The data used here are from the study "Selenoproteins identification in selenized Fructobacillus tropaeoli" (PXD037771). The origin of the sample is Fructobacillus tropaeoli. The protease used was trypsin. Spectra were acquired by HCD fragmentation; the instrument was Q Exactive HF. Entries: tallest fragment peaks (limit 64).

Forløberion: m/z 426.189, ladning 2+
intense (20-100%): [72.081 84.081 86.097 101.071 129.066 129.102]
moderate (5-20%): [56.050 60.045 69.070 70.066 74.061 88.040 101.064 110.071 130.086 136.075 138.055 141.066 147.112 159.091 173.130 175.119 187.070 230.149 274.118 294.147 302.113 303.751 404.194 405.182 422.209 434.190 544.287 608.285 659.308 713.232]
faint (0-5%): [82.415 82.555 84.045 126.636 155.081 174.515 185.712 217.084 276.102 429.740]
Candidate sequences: {"GADWQM[Oxidation]K": 0.99}
Matched intensity: 51%; Cleavages seen: 5 of 6; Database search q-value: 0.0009; From protein: Trigger factor (tig, A0A3F3GZ32); Organism: Fructobacillus tropaeoli; Precursor neutral mass: 850.363 Da; Residues the ladder does not order: G1-A2
Peak assignments:
a2: 101.071
b2: 129.066
y1-H2O: 129.102
immonium K-NH3: 84.081
immonium W: 159.091
y2: 294.147
y3-NH3: 405.182
y1: 147.112
y3-H2O: 404.194
immonium D: 88.040
y1-NH3: 130.086
y4-CH4SO: 544.287
y2-CH4SO: 230.149
y3: 422.209
y4: 608.285
immonium Q-NH3: 84.045